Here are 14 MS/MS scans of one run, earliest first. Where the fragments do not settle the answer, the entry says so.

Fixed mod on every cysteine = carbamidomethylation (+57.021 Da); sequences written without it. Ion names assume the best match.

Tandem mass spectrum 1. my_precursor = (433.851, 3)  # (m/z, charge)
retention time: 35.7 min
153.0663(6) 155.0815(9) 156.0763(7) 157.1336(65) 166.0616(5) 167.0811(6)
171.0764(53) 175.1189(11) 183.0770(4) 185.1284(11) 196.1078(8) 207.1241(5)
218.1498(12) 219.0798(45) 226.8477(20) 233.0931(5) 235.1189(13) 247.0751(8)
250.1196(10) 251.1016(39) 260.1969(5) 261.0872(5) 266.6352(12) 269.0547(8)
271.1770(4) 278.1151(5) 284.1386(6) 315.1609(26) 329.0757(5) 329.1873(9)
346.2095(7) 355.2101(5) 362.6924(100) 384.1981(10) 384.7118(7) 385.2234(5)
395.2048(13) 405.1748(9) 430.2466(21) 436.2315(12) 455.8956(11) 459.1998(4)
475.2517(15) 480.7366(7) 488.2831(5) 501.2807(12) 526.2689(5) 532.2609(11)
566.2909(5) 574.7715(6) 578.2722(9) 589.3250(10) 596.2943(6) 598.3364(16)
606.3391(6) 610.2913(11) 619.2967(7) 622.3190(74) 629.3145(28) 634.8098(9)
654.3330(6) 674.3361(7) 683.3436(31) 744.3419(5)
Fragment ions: {"y1": 175.1189, "a2": 251.1016, "b2-H2O": 261.0872, "y4++": 266.6352, "y5++": 315.1609, "y3": 395.2048, "y4": 532.2609, "y5": 629.3145, "y6": 744.3419}
Peptide matches:
1. DYNYDPHYGR (99%)
Molecular formula: C58H74N16O19
Calculated mass: 1298.5316 Da
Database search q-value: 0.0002
Protein match: Vitamin B12 transporter BtuB (btuB, Q8X714)
Order not shown by the fragments: D1-Y4, Y8-G9

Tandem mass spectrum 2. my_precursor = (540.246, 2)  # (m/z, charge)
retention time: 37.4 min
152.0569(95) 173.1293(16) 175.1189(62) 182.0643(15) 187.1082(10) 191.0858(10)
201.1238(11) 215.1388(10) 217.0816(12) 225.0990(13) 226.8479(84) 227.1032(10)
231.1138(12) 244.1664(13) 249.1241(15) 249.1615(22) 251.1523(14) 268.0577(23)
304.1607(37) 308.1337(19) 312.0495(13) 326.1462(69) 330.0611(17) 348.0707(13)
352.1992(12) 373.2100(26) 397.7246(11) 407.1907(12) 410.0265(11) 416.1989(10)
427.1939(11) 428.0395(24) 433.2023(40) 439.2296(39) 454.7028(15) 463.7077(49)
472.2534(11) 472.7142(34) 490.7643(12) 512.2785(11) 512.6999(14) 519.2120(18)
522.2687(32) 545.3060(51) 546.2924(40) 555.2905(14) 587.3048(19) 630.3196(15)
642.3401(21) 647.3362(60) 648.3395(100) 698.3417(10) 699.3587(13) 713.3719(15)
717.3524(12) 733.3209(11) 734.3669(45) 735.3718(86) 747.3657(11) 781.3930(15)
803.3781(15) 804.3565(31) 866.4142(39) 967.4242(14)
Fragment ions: {"a2": 249.1241, "y3": 373.2100, "y5": 587.3048, "y6-H2O": 698.3417, "y7": 803.3781, "b7": 804.3565}
Peptide matches:
1. EFSEVDPEK (90%)
Molecular formula: C47H70N10O19
Calculated mass: 1078.4819 Da
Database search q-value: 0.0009
Order not shown by the fragments: E1-F2, S3-E4, V5-D6, E8-K9

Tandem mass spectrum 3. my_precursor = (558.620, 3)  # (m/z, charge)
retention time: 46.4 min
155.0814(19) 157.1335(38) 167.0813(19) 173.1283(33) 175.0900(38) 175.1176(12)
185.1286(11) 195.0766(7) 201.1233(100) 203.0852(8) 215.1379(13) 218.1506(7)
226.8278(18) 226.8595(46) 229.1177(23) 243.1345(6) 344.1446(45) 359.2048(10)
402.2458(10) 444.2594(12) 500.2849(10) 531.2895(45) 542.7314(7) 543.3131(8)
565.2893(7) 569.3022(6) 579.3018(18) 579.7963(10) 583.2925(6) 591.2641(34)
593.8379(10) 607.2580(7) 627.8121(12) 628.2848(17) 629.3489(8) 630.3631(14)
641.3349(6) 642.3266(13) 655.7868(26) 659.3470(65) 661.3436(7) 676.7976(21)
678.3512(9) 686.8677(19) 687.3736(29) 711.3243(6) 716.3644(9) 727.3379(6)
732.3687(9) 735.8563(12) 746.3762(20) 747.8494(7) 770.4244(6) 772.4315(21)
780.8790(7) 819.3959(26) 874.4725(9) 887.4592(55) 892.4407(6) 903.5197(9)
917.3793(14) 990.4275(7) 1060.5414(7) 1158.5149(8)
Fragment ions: {"y2-NH3": 201.1233, "a2": 215.1379, "y2": 218.1506, "b2": 243.1345, "y12++": 716.3644, "y13++": 780.8790, "y7": 874.4725}
Peptide matches:
1. LEAELEDVKYHEAK (90%)
Molecular formula: C74H116N18O26
Calculated mass: 1672.8308 Da
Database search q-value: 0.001
Order not shown by the fragments: A3-D7, V8-E12, A13-K14
Apparently also in the isolation window: DIDIQSPTAR, 2+, precursor 558.29. Ions: y1 175.1176, b2 229.1177, b3 344.1446, y4 444.2594, y5 531.2895, y6 659.3470, y7 772.4315, y8 887.4592

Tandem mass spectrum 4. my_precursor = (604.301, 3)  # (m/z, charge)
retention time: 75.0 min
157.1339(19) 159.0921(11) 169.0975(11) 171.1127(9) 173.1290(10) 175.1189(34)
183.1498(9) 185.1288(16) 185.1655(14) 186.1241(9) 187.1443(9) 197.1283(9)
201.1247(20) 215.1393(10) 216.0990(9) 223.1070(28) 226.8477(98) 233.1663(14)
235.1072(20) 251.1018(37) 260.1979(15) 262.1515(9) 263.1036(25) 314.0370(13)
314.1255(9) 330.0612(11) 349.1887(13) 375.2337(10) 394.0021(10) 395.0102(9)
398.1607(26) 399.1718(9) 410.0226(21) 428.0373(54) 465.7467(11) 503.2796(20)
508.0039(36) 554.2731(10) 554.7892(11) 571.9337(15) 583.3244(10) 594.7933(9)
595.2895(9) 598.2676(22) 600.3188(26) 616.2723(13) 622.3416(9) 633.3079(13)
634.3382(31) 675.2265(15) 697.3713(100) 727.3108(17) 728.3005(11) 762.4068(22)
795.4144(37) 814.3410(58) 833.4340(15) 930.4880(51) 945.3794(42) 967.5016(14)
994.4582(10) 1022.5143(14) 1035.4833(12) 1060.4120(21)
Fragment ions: {"b2-NH3": 169.0975, "y1": 175.1189, "b2": 186.1241, "b4-NH3++": 216.0990, "y3": 375.2337, "y8++": 465.7467, "b6-NH3": 616.2723, "b6": 633.3079, "y5": 634.3382, "y6": 762.4068, "y7": 833.4340, "y8": 930.4880}
Peptide matches:
1. GKFDANFTPAQMQSLR (99%)
Molecular formula: C79H123N23O24S
Calculated mass: 1809.8832 Da
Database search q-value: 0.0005
Order not shown by the fragments: G1-K2, F3-N6, F7-T8, M12-Q13, S14-L15

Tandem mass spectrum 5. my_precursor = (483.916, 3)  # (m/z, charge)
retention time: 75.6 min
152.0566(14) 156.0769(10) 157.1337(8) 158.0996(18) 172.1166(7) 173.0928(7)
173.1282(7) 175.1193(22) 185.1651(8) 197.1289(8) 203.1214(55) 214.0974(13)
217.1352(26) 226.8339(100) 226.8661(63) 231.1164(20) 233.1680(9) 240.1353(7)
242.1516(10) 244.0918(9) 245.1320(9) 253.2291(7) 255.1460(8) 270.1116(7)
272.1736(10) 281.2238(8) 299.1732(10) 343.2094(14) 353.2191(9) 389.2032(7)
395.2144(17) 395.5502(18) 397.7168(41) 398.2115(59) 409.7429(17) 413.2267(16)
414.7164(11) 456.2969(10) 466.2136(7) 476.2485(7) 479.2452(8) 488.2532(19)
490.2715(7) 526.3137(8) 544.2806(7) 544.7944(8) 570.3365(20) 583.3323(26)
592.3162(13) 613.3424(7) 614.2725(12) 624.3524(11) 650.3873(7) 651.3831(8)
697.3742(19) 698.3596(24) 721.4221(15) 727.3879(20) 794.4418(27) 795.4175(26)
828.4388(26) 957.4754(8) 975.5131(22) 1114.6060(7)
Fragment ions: {"y1": 175.1193, "a2": 203.1214, "b2": 231.1164, "y4-NH3++": 255.1460, "y7++": 414.7164, "LFTN internal": 476.2485, "y8-H2O++": 479.2452, "y8++": 488.2532, "y4": 526.3137, "y9++": 544.7944, "y5": 613.3424, "y6": 727.3879, "y7": 828.4388, "y8-H2O": 957.4754, "y8": 975.5131}
Peptide matches:
1. MVMLFTNSHTIR (99%)
Molecular formula: C63H104N18O17S2
Calculated mass: 1448.7268 Da
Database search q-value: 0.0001
Protein match: Lysine--tRNA ligase (lysS, Q8XD57)
Order not shown by the fragments: M1-V2, H9-I11

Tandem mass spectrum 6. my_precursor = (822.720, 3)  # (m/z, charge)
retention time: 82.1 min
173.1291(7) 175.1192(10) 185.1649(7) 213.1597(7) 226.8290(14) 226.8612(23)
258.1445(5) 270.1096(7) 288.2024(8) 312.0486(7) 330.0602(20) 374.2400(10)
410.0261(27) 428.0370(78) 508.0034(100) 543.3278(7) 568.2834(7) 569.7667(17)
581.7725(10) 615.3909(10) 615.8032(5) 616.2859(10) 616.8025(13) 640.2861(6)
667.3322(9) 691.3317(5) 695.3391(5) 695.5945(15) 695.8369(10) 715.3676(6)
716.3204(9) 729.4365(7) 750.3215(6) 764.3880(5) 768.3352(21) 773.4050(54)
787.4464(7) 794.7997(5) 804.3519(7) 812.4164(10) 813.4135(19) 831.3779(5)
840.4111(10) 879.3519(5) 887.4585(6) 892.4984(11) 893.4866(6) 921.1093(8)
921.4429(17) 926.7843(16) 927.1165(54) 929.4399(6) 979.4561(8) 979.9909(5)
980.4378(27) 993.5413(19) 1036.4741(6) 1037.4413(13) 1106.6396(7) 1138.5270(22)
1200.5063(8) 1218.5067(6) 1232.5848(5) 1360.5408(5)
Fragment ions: {"y2-NH3": 258.1445, "y3": 374.2400, "y6": 615.3909, "b5": 640.2861, "y12++": 715.3676, "y7": 729.4365, "b6-H2O": 750.3215, "b6": 768.3352, "y8": 892.4984, "y9": 993.5413, "b9": 1037.4413, "y10": 1106.6396, "b10": 1200.5063, "b11": 1360.5408}
Peptide matches:
1. ELHMEQPGDYCITYNGALVQK (90%)
Molecular formula: C107H164N28O35S2
Calculated mass: 2465.1355 Da
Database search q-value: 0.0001
Protein match: Sugar phosphatase YidA (yidA, P0A8Y5)
Order not shown by the fragments: E1-E5, P7-D9, G16-L18, V19-K21

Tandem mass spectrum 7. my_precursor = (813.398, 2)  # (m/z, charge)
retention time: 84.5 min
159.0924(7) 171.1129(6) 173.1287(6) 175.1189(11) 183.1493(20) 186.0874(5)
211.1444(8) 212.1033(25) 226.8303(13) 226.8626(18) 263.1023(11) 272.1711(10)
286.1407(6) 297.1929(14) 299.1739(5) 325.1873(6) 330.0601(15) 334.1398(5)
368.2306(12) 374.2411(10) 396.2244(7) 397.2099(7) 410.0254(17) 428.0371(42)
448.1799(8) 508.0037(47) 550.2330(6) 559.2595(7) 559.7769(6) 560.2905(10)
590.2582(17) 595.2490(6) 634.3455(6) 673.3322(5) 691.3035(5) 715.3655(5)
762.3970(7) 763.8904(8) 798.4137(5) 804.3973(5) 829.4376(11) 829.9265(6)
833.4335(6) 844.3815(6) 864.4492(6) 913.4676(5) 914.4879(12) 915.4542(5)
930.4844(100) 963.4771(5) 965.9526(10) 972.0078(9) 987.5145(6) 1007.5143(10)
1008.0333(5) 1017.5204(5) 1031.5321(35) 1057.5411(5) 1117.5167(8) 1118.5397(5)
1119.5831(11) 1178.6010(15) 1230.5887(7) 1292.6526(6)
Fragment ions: {"y1": 175.1189, "b2": 263.1023, "b3": 334.1398, "b4": 448.1799, "b5": 595.2490, "y5": 634.3455, "y12-H2O++": 673.3322, "y6": 762.3970, "prec-H2O++": 804.3973, "y7": 833.4335, "y8-NH3": 913.4676, "y8": 930.4844, "y9": 1031.5321, "y10": 1178.6010, "y11": 1292.6526}
Peptide matches:
1. FDANFTPAQMQSLR (90%)
Molecular formula: C71H108N20O22S
Calculated mass: 1624.7668 Da
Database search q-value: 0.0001
Order not shown by the fragments: F1-D2, M10-L13

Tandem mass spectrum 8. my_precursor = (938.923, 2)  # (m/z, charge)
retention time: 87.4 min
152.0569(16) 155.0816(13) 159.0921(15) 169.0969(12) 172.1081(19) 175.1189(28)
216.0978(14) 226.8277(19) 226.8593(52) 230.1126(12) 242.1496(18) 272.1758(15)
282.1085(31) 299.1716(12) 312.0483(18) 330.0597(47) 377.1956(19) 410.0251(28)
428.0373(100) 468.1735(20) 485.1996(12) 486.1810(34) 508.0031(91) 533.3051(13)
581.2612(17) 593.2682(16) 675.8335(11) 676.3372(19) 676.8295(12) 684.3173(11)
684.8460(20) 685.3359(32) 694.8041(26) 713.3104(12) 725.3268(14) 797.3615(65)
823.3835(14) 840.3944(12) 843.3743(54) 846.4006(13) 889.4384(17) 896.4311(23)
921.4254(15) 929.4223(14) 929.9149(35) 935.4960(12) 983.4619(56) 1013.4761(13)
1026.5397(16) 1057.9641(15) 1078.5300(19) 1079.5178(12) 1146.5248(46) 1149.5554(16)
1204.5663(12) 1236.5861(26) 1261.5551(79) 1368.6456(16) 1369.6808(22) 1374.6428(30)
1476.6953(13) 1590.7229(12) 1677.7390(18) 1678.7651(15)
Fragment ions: {"a2": 172.1081, "y1": 175.1189, "y3": 377.1956, "b5-H2O": 485.1996, "b5-NH3": 486.1810, "y5": 593.2682, "b7-H2O": 713.3104, "y7": 797.3615, "y8": 896.4311, "prec-H2O++": 929.9149, "y9": 983.4619, "y10": 1146.5248, "y11": 1261.5551, "y12": 1374.6428, "y14": 1590.7229, "y15": 1677.7390}
Peptide matches:
1. QASDTIDYSVGFTDMAR (99%)
Molecular formula: C79H121N21O30S
Calculated mass: 1875.8309 Da
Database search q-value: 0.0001
Protein match: Thymidine phosphorylase (deoA, Q8XB35)
Order not shown by the fragments: Q1-A2, D4-T5, G11-F12, T13-D14, M15-A16

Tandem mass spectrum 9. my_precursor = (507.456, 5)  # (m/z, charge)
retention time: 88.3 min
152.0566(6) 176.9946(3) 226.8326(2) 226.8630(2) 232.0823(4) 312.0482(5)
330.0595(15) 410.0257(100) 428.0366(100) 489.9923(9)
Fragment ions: none
Peptide matches:
1. TNYDHPSAMDHSLLLEHLQALK (60%)

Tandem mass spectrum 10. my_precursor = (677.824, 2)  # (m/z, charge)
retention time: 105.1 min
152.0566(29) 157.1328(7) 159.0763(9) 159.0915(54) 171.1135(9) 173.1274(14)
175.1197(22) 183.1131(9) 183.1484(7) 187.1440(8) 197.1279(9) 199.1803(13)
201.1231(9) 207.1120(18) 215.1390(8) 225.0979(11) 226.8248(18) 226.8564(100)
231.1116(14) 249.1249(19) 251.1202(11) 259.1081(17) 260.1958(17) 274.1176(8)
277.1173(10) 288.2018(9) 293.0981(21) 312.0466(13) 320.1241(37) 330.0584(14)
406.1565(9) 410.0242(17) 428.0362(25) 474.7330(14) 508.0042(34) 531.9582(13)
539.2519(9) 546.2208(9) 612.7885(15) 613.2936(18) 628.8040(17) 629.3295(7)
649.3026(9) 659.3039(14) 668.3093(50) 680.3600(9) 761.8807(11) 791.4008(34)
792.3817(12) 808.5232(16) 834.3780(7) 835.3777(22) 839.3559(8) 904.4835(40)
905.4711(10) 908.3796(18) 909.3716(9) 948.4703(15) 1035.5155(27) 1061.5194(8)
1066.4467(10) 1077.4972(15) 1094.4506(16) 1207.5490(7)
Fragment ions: {"b3": 320.1241, "y7": 791.4008, "y8": 904.4835, "y9": 1035.5155}
Peptide matches:
1. DGFMLDGELMVK (90%)
Molecular formula: C59H95N13O19S2
Calculated mass: 1353.6309 Da
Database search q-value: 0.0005
Order not shown by the fragments: D1-F3, D6-K12

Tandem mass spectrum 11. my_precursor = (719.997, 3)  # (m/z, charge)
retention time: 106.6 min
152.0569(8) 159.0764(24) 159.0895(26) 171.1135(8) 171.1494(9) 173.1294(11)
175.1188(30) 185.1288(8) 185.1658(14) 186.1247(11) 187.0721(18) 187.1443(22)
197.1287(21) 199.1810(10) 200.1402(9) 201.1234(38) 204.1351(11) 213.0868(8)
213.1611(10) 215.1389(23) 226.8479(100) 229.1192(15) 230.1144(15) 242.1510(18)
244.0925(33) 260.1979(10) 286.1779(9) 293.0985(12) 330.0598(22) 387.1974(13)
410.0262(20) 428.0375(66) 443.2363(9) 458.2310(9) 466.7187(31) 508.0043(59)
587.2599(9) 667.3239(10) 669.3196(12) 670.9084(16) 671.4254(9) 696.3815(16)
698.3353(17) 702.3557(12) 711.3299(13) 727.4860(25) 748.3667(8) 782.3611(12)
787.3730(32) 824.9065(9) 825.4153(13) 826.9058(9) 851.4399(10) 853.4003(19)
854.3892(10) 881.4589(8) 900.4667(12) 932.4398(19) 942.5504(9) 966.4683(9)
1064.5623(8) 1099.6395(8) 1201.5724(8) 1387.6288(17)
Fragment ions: {"a2": 159.0764, "immonium W": 159.0895, "y2-H2O": 186.1247, "b2": 187.0721, "y2": 204.1351, "b3": 244.0925, "y5": 587.2599, "y7": 787.3730, "y8": 900.4667, "y10": 1201.5724, "y12": 1387.6288}
Peptide matches:
1. DAGADIEVGEDWISLDMHGK (90%)
Molecular formula: C92H140N24O34S
Calculated mass: 2156.9684 Da
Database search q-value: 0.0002
Protein match: UDP-N-acetylglucosamine 1-carboxyvinyltransferase (murA, Q8X9J9)
Order not shown by the fragments: D1-A2, A4-V8, G9-E10, D11-W12, S14-L15, D16-H18, G19-K20

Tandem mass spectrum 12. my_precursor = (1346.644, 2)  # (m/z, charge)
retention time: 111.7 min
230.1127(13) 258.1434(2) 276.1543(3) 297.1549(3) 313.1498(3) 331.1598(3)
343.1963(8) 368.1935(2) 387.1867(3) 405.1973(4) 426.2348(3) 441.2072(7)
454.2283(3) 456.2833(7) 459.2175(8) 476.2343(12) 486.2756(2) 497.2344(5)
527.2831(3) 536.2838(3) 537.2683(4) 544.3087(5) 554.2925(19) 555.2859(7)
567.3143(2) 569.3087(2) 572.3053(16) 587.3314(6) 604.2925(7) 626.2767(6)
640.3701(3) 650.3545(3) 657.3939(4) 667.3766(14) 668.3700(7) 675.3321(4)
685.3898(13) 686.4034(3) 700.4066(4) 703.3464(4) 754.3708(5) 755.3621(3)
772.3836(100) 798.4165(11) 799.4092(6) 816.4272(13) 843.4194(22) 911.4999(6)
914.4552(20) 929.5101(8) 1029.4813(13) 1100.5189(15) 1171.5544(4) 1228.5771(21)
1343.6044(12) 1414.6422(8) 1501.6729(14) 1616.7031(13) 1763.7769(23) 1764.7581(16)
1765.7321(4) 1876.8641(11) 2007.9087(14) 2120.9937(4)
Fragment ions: {"b2": 230.1127, "y2-H2O": 258.1434, "y2": 276.1543, "PAQ internal": 297.1549, "b3-H2O": 313.1498, "b3": 331.1598, "TGAL internal": 343.1963, "APAQ internal": 368.1935, "y3-H2O": 387.1867, "y3": 405.1973, "b5-H2O": 441.2072, "b5": 459.2175, "y4": 476.2343, "PAQAE internal": 497.2344, "a6": 544.3087, "b6-H2O": 554.2925, "b6": 572.3053, "y5": 604.2925, "PAQAEE internal": 626.2767, "a7": 657.3939, "b7-H2O": 667.3766, "y6": 675.3321, "b7": 685.3898, "y7-H2O": 754.3708, "y7-NH3": 755.3621, "y7": 772.3836, "b8-H2O": 798.4165, "b8-NH3": 799.4092, "b8": 816.4272, "y8": 843.4194, "b9-H2O": 911.4999, "y9": 914.4552, "b9": 929.5101, "y10": 1029.4813, "y11": 1100.5189, "y12": 1171.5544, "y13": 1228.5771, "y14": 1343.6044, "y15": 1414.6422, "y16": 1501.6729, "y17": 1616.7031, "y18": 1763.7769, "y19": 1876.8641, "y20": 2007.9087, "y21": 2120.9937}
Peptide matches:
1. TQTGALIMIFDSADGAADAAPAQAEEK (99%)
Molecular formula: C114H182N30O43S
Calculated mass: 2691.2698 Da
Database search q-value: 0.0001
Protein match: Dihydrolipoyllysine-residue acetyltransferase component of pyruvate dehydrogenase complex (aceF, P06959)
Order not shown by the fragments: T1-Q2, G4-A5, E26-K27

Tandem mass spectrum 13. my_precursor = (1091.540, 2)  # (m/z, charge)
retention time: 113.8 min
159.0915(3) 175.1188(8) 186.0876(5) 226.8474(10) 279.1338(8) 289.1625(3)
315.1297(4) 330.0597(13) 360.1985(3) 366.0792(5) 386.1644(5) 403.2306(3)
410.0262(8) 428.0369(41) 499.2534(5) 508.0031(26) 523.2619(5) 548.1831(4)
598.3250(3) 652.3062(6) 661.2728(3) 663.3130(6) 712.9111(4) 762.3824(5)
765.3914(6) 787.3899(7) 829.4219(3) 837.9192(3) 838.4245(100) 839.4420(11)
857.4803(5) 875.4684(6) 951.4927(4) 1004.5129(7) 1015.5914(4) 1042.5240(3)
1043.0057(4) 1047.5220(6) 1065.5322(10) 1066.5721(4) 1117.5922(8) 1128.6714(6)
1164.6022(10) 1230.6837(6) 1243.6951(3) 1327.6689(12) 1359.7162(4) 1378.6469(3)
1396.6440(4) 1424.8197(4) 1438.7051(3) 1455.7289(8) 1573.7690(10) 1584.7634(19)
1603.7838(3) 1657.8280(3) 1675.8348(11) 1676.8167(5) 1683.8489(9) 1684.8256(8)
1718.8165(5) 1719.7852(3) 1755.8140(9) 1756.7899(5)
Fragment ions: {"y1": 175.1188, "b2": 186.0876, "y3": 289.1625, "b3": 315.1297, "y4": 360.1985, "b4": 386.1644, "b5": 499.2534, "y5": 523.2619, "b6": 598.3250, "y6": 652.3062, "y7": 765.3914, "y9": 951.4927, "y10-H2O": 1047.5220, "y10": 1065.5322, "y11": 1164.6022, "y12": 1327.6689, "y13-NH3": 1438.7051, "y13": 1455.7289, "y14": 1584.7634, "y15": 1683.8489}
Peptide matches:
1. GQEALVEQYVNSVIEYAGGR (99%)
Molecular formula: C95H148N26O33
Calculated mass: 2181.0702 Da
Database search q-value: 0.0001
Order not shown by the fragments: G1-Q2, S12-V13

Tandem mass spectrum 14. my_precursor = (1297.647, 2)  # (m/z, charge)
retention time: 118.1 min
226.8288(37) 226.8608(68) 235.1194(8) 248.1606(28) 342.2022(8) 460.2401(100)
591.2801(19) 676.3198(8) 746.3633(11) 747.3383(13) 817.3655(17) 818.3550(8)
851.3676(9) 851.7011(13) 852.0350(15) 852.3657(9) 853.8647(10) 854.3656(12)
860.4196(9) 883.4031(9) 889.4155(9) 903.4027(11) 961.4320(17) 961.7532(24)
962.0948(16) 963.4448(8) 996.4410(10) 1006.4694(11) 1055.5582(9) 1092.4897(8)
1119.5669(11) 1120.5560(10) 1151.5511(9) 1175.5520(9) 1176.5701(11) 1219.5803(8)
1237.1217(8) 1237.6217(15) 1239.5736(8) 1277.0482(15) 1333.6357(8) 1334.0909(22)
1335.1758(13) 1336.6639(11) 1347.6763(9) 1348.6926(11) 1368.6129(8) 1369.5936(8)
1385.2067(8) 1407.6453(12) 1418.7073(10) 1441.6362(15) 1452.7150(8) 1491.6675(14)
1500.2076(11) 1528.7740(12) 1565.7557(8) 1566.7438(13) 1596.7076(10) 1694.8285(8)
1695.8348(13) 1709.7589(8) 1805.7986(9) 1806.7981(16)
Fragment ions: {"b3": 342.2022, "y7": 746.3633, "y9": 1006.4694, "y10": 1119.5669, "b11": 1176.5701, "y12": 1347.6763, "y13": 1418.7073, "y14": 1565.7557, "y15": 1694.8285, "y15 13C": 1695.8348}
Peptide matches:
1. LDIATGETVEFAEVLM[Oxidation]IANGEEVK (90%)
Molecular formula: C113H184N26O41S
Calculated mass: 2593.2833 Da
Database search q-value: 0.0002
Protein match: Large ribosomal subunit protein bL21 (rplU, P0AG49)
Order not shown by the fragments: L1-I3, A4-V9, E13-V14, M16-I17, A18-K24

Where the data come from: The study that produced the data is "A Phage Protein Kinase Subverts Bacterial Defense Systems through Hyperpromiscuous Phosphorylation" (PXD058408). This one is from Escherichia coli. The study asks how the T7 phage kinase (T7K, gene 0.7) counteracts bacterial defences, using phosphoproteomics of E. coli infected with wild-type T7 and kinase mutants, other phages, or carrying defence systems. The design includes uninfected controls, kinase knockout and catalytic-dead T7 mutants, time courses, and three biological replicates per infection state. Sample details: material: cells. The enzyme used for digestion was trypsin. Fragmentation type: HCD.